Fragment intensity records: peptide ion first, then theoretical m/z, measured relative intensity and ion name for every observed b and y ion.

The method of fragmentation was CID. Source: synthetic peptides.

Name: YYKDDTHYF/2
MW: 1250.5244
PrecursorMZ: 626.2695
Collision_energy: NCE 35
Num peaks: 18
327.134 150 b2
329.150 290 y2
455.229 50 b3
462.198 410 b7(2+)
463.206 340 y7(2+)
466.208 60 y3
543.730 999 b8(2+)
544.738 200 y8(2+)
567.256 320 y4
570.256 80 b4
682.283 90 y5
685.283 380 b5
786.330 50 b6
797.310 340 y6
923.389 559 b7
925.405 549 y7
1086.453 10 b8
1088.468 40 y8

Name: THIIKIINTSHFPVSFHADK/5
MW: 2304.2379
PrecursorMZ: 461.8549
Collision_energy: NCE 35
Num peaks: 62
147.113 50 y1
157.417 20 y4(3+)
167.092 30 y3(2+)
198.464 20 b5(3+)
233.145 30 b4(2+)
235.622 50 y4(2+)
236.159 30 b6(3+)
239.114 260 b2
262.140 60 y2
268.473 10 y7(3+)
273.853 20 b7(3+)
297.192 20 b5(2+)
300.824 250 y8(3+)
311.868 10 b8(3+)
333.177 100 y3
349.847 260 y9(3+)
352.198 230 b3
353.734 120 b6(2+)
374.561 20 b10(3+)
395.533 140 y10(3+)
402.206 60 y7(2+)
410.276 60 b7(2+)
420.247 320 b11(3+)
424.544 70 y11(3+)
450.732 999 y8(2+)
465.282 30 b4
467.298 20 b8(2+)
469.270 90 b12(3+)
470.236 30 y4
496.241 230 y13(3+)
501.621 50 b13(3+)
517.821 919 b9(2+)
524.267 220 y9(2+)
533.935 170 y14(3+)
534.644 130 b14(3+)
561.338 100 b10(2+)
563.654 110 b15(3+)
571.630 150 y15(3+)
592.796 230 y10(2+)
593.377 240 b5
612.677 60 b16(3+)
614.328 170 y16(3+)
617.304 30 y5
629.867 799 b11(2+)
636.312 130 y11(2+)
652.023 30 y17(3+)
658.363 20 b17(3+)
682.042 20 b18(3+)
686.836 50 y12(2+)
689.718 30 y18(3+)
703.401 80 b12(2+)
704.336 210 y6
706.461 50 b6
735.404 50 y19(3+)
743.857 60 y13(2+)
751.928 20 b13(2+)
800.399 30 y14(2+)
801.462 30 b14(2+)
803.405 30 y7
844.978 20 b15(2+)
900.457 20 y8
1121.668 20 b10

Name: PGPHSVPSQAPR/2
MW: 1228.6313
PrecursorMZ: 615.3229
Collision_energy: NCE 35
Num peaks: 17
272.172 30 y2
343.209 30 y3
389.193 110 b4
421.230 10 y8(2+)
471.267 10 y4
476.225 60 b5
489.759 100 y9(2+)
538.286 360 y10(2+)
558.299 160 y5
566.797 190 y11(2+)
575.294 220 b6
655.352 999 y6
754.421 250 y7
841.453 420 y8
887.437 40 b9
958.474 60 b10
978.512 60 y9

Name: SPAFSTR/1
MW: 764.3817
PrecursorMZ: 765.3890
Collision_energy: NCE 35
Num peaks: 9
256.129 410 b3
276.167 160 y2
363.199 190 y3
403.198 739 b4
490.230 270 b5
510.267 599 y4
581.304 999 y5
591.277 250 b6
678.357 220 y6

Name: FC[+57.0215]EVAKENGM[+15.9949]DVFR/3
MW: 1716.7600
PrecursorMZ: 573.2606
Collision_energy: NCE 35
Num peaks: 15
308.106 150 b2
322.187 20 y2
421.256 30 y3
437.149 60 b3
518.232 40 b9(2+)
536.283 70 y4
556.264 60 y9(2+)
591.782 200 y10(2+)
607.254 20 b5
641.316 160 y11(2+)
649.263 20 b11(2+)
705.838 999 y12(2+)
740.340 20 y6
785.853 130 y13(2+)
983.425 10 y8

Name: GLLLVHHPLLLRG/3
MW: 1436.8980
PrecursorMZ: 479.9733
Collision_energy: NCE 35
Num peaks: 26
171.113 50 b2
173.116 20 y3(2+)
229.658 20 y4(2+)
284.197 190 b3
286.200 10 y5(2+)
334.726 350 y6(2+)
345.224 40 y3
385.737 150 b7(2+)
397.281 80 b4
403.256 150 y7(2+)
434.264 40 b8(2+)
458.309 470 y4
471.785 460 y8(2+)
490.806 30 b9(2+)
496.349 40 b5
521.319 649 y9(2+)
547.348 20 b10(2+)
571.393 40 y5
577.861 919 y10(2+)
603.890 10 b11(2+)
633.408 180 b6
634.404 999 y11(2+)
668.445 130 y6
681.940 90 b12(2+)
770.467 110 b7
805.504 60 y7

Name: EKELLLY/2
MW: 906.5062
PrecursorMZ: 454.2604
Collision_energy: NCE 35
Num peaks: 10
182.081 999 y1
295.165 380 y2
363.723 56 b6(2+)
389.739 42 y6(2+)
408.249 127 y3
500.271 14 b4
521.333 28 y4
613.356 56 b5
650.376 42 y5
726.440 253 b6

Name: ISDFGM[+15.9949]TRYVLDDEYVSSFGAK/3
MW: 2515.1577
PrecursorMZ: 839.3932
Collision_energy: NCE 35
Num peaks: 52
275.171 43 y3
298.656 11 y6(2+)
316.150 64 b3
348.190 21 y7(2+)
422.240 107 y4
429.721 43 y8(2+)
462.716 54 b8(2+)
463.219 75 b4
494.243 43 y9(2+)
509.272 172 y5
520.240 75 b5
544.247 97 b9(2+)
551.756 21 y10(2+)
593.782 354 b10(2+)
596.304 827 y6
609.270 32 y11(2+)
650.324 161 b11(2+)
665.812 107 y12(2+)
667.276 140 b6
695.372 709 y7
707.837 354 b12(2+)
715.346 97 y13(2+)
765.351 440 b13(2+)
768.323 86 b7
796.878 398 y14(2+)
829.872 999 b14(2+)
858.436 709 y8
874.928 64 y15(2+)
911.404 559 b15(2+)
924.424 279 b8
925.452 183 y16(2+)
960.938 483 b16(2+)
987.478 193 y9
998.970 172 y17(2+)
1004.454 322 b17(2+)
1027.480 483 y18(2+)
1047.970 86 b18(2+)
1087.488 97 b9
1101.015 236 y19(2+)
1102.505 365 y10
1121.504 107 b19(2+)
1150.015 107 b20(2+)
1158.528 591 y20(2+)
1185.533 118 b21(2+)
1186.556 247 b10
1202.044 398 y21(2+)
1217.532 462 y11
1299.640 75 b11
1330.616 290 y12
1414.667 11 b12
1529.694 21 b13
1592.748 11 y14

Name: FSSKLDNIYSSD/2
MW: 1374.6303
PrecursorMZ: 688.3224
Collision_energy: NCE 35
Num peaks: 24
221.077 90 y2
235.108 40 b2
308.109 130 y3
322.140 30 b3
450.235 60 b4
453.240 80 b8(2+)
471.172 450 y4
527.756 20 y9(2+)
534.772 90 b9(2+)
563.319 80 b5
571.272 70 y10(2+)
578.288 80 b10(2+)
584.256 150 y5
614.788 70 y11(2+)
621.804 100 b11(2+)
678.346 130 b6
698.299 40 y6
792.389 140 b7
813.326 90 y7
905.473 999 b8
926.410 60 y8
1068.536 779 b9
1141.537 80 y10
1155.568 260 b10

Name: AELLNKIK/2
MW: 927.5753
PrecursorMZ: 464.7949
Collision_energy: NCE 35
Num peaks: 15
147.113 80 y1
201.087 460 b2
260.197 60 y2
314.171 250 b3
364.755 929 y6(2+)
388.292 60 y3
427.255 50 b4
429.276 240 y7(2+)
502.335 420 y4
541.298 30 b5
615.419 679 y5
669.393 80 b6
728.503 999 y6
782.477 370 b7
857.545 10 y7

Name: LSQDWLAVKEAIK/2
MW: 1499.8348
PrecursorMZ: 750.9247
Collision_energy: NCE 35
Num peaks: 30
260.197 113 y2
329.182 302 b3
331.234 339 y3
344.224 38 y6(2+)
379.742 19 y7(2+)
444.209 396 b4
460.277 339 y4
521.290 75 b9(2+)
529.324 132 y9(2+)
585.811 245 b10(2+)
586.837 170 y10(2+)
588.372 829 y5
621.330 245 b11(2+)
630.288 396 b5
650.867 659 y11(2+)
677.872 113 b12(2+)
687.440 980 y6
694.383 603 y12(2+)
743.372 132 b6
758.477 679 y7
814.409 132 b7
871.561 980 y8
913.478 320 b8
1041.573 75 b9
1057.641 999 y9
1170.615 207 b10
1172.667 603 y10
1241.652 264 b11
1300.726 57 y11
1354.737 339 b12

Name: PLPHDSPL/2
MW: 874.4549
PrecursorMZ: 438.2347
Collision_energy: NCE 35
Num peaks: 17
132.102 10 y1
211.144 300 b2
229.155 849 y2
308.197 10 b3
316.187 420 y3
324.161 50 b6(2+)
333.166 20 y6(2+)
372.687 380 b7(2+)
389.708 10 y7(2+)
431.214 40 y4
445.256 120 b4
560.283 320 b5
568.273 20 y5
647.315 719 b6
665.325 999 y6
744.367 20 b7
778.409 30 y7